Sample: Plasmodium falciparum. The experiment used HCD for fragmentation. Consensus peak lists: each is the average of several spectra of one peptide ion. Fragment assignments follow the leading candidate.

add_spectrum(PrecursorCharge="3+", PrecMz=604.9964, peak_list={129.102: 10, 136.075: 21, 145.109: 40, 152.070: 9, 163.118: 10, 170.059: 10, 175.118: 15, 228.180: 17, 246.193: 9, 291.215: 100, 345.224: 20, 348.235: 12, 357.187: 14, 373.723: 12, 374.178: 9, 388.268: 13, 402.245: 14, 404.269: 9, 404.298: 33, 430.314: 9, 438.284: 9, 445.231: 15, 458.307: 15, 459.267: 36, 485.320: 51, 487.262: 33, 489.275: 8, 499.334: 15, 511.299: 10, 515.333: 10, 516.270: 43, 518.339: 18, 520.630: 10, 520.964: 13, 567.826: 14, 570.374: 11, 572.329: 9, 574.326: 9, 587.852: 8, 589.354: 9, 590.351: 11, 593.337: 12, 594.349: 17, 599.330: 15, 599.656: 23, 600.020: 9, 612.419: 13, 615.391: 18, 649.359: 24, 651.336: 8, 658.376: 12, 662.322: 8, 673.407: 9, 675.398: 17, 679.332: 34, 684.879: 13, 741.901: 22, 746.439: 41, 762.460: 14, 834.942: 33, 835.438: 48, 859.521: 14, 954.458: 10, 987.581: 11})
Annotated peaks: y1 +R (175.118), y4 +NNK[+144.1021] (675.398), y5 +A (746.439), y5^2 (373.723), y6 +I (859.521), y7 +Q (987.581), y8^2 +F (567.826), y9^2 +Y (649.359), y10^2 +A (684.879), y11^2 +N (741.901), b2 +[+144.1021]-WN (445.231), b3 +A (516.270), b4 +Y (679.332), b6 +FQ (954.458), y4-17 (658.376), a4 (651.336), int. ANNK[+144.1021] (572.329), Y immonium (136.075), cleaved tag (145.109)
Peptide call: [+144.1021]-WNAYFQIANNK[+144.1021]R 0.99
Modifications: an iTRAQ 4-plex tag on the N-terminus and an iTRAQ 4-plex tag on K11
Molecular formula: C78[13C]6H125N23[15N]2O20
Explained intensity: 32%
Residues the ladder does not order: N9-K11